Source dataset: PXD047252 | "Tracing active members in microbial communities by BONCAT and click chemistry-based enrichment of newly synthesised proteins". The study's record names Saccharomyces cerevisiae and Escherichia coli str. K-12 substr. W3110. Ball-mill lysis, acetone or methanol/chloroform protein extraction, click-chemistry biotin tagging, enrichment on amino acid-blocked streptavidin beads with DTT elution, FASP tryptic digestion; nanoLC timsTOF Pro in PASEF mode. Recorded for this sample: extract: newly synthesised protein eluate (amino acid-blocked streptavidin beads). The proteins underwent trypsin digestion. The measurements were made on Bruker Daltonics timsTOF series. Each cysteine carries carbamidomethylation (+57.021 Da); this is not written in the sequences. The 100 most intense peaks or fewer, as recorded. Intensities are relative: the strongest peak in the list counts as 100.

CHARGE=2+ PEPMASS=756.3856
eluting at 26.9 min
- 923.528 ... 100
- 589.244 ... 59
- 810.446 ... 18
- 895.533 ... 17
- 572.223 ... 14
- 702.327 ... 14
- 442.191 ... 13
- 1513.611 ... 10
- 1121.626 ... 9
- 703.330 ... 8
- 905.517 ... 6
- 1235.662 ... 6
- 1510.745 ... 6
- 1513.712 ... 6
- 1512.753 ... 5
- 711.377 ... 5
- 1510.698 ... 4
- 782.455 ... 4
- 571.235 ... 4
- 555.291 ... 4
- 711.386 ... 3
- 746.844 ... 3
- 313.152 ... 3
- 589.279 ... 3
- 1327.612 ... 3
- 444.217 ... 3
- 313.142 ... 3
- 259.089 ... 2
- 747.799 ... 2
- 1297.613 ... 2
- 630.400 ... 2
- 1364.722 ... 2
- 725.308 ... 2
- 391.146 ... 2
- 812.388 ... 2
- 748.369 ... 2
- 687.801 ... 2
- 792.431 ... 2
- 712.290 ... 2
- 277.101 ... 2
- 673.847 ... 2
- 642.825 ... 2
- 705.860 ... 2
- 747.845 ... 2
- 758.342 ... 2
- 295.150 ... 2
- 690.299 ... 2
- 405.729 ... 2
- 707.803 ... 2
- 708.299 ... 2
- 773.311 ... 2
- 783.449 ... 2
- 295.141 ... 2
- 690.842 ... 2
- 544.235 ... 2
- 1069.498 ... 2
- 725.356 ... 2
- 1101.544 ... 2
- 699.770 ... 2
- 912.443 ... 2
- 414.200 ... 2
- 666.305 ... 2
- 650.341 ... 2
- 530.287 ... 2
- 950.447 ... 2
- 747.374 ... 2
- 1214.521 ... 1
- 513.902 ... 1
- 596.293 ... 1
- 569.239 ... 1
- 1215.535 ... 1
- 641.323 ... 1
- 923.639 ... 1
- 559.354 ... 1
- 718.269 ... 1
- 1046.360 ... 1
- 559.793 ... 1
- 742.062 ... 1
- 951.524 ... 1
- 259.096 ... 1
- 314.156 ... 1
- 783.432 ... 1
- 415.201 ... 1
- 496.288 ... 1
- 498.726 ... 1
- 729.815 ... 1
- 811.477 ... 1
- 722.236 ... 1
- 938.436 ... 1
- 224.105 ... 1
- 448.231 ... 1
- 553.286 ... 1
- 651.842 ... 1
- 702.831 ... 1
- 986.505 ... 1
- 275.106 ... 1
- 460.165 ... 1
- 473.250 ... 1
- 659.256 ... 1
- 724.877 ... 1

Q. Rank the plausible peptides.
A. EGTRPAVVIPTNEE
Chance of being right: 99%
Competing matches: n/a

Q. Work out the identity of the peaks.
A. y2-H2O at 259.09 | y2 at 277.10 | int(PTN-H2O) at 295.14 | int(PTN) at 313.15 | int(PTN) isotope at 314.16 | y3 at 391.15 | b8++ at 405.73 | int(PTNE) at 442.19 | b4 at 444.22 | y5-H2O at 571.24 | y5-NH3 at 572.22 | y5 at 589.24 | b13-H2O++ at 673.85 | y6 at 702.33 | y6 isotope at 703.33 | b7 at 711.38 | parent-H2O++ at 747.37 | b8-H2O at 792.43 | b8 at 810.45 | a9 at 895.53 | b9-H2O at 905.52 | b9 at 923.53 | b11 at 1121.63 | b12 at 1235.66 | b13 at 1364.72